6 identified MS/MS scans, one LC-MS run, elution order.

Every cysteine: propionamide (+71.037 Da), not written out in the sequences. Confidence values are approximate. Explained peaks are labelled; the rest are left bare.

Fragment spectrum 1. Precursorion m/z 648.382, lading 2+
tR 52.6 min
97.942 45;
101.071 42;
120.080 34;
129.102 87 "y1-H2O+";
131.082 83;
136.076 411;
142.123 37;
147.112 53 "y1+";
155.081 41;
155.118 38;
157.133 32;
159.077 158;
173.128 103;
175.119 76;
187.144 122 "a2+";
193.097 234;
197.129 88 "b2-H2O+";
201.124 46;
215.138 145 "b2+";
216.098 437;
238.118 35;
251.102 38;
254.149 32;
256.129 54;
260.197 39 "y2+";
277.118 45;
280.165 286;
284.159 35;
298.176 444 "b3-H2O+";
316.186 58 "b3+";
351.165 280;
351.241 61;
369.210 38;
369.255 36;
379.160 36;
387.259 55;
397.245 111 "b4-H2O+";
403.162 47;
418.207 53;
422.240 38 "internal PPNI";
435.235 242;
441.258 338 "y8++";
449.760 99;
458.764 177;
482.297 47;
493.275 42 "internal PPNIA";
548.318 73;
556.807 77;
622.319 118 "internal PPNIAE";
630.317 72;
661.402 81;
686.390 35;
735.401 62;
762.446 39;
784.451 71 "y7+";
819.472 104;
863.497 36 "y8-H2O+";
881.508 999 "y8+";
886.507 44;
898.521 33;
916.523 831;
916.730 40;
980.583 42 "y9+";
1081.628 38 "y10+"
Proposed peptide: LTTVPPNIAELK - 0.99
Likely co-fragmented peptide: SAGYPGTLIPYR, 2+, precursor 647.84. Ions: b2+ 159.08, y1+ 175.12, b3+ 216.10, b4+ 379.16, y3+ 435.24, y4+ 548.32, y5+ 661.40, y6+ 762.45, y7+ 819.47, y8+ 916.52

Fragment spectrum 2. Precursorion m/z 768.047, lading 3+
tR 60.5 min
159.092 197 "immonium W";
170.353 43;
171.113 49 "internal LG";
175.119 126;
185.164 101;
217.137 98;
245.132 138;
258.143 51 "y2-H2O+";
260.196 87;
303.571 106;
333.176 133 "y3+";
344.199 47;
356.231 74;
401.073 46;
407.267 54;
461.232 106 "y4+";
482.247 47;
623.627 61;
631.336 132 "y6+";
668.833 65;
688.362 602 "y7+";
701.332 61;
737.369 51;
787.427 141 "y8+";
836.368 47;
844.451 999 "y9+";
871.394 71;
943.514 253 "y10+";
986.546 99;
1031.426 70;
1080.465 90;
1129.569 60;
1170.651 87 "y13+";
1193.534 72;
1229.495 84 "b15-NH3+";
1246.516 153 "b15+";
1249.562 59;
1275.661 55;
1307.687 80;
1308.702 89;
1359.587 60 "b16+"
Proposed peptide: GGWGSGNLGAGM[Oxidation]AGGLVGVGGIQGEK - 0.90

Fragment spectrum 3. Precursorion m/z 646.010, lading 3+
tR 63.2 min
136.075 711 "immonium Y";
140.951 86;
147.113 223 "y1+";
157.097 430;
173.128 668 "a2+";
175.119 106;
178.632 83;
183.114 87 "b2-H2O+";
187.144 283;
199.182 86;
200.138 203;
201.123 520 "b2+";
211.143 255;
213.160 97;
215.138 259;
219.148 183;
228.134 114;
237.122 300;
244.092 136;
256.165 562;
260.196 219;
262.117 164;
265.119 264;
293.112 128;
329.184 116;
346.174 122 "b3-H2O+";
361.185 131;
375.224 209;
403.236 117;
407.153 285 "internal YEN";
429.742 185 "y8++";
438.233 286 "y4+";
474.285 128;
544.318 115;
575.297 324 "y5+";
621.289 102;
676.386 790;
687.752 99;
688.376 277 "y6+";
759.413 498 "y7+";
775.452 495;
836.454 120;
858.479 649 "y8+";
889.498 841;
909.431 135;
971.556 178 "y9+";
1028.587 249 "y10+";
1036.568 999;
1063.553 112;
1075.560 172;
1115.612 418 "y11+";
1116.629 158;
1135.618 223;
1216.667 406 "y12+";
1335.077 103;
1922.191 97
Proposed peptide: VTYENLTSGIVAIHSGFK - 0.99
Likely co-fragmented peptide: GVVFNVTTVDLK, 2+, precursor 646.37. Ions: b2+ 157.10, b3+ 256.17, y2+ 260.20, y3+ 375.22, b4+ 403.24, y6+ 676.39, y7+ 775.45, y8+ 889.50, y9+ 1036.57

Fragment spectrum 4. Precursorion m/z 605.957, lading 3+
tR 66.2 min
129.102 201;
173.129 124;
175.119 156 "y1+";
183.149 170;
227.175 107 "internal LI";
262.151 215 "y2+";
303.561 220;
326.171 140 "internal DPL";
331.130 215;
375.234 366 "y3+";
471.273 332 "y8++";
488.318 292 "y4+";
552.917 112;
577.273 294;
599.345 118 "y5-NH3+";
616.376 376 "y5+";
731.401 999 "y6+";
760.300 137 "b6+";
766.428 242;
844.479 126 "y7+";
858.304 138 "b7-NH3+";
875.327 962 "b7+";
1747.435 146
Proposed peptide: KEDEEEDPLDQLISR - 0.99

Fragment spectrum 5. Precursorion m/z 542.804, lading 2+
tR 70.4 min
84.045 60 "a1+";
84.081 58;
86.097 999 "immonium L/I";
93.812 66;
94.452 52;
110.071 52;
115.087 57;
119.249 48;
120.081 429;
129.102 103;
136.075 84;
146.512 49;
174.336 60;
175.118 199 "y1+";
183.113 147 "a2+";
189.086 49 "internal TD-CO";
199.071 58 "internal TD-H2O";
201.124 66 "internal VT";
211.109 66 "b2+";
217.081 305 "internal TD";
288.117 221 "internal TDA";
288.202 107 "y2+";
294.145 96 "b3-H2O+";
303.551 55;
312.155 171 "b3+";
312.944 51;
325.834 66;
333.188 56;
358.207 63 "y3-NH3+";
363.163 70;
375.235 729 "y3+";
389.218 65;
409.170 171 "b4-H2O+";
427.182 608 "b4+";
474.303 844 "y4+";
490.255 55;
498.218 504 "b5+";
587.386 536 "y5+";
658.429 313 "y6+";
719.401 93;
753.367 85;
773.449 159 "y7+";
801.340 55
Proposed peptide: [Gln->pyro-Glu]-QVTDALVSLR - 0.99

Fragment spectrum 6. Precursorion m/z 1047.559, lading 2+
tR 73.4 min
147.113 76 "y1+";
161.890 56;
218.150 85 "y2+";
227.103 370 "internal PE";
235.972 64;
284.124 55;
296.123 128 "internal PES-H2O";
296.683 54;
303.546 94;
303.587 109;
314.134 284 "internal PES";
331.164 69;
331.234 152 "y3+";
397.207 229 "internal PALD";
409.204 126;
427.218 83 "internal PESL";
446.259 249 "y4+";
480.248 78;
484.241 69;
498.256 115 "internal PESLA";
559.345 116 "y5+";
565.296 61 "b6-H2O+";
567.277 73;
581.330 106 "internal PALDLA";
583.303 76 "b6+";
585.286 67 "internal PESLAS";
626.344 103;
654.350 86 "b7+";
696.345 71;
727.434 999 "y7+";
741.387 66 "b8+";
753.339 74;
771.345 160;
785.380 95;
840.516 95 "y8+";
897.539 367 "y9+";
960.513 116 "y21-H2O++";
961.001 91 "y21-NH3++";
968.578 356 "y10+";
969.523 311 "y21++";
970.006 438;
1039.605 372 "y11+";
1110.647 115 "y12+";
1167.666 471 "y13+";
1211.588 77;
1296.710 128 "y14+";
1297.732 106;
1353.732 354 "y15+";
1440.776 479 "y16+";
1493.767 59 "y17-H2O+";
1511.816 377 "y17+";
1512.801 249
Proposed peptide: GVPESLASGEGAAAGLPALDLAK - 0.99

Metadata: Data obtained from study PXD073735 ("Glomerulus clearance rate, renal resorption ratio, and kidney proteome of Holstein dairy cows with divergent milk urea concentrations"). organism=Bos taurus. Recorded for this sample: strain: German Holstein; material: kidney cortex and medulla; medium: total mixed ration, 15% crude protein. Cleavage enzyme: trypsin. MS instrument: Q Exactive HF.